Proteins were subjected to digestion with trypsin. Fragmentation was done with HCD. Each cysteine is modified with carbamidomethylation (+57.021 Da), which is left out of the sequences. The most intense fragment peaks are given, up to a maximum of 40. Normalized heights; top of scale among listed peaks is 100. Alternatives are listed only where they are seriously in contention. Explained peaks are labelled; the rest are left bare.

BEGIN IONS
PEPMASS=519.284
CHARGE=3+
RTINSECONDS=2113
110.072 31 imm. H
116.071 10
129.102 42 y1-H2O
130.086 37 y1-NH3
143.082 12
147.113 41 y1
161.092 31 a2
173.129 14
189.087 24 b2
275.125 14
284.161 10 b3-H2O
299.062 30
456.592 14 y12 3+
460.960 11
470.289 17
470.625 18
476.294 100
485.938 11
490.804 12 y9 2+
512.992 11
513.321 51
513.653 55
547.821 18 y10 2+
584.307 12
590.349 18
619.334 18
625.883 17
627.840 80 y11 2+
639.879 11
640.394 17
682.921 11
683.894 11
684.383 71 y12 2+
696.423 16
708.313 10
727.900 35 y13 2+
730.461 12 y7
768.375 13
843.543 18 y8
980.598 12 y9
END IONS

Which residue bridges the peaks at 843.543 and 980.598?
That is a gap of 137.055, so it matches histidine (H) (residue mass 137.059).

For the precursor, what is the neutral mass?
First m/z − 1.00728, then × 3: 1554.830 Da.

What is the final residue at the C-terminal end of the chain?
Lysine [K].

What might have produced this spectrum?
TSICNHLLRGSGIK [99%]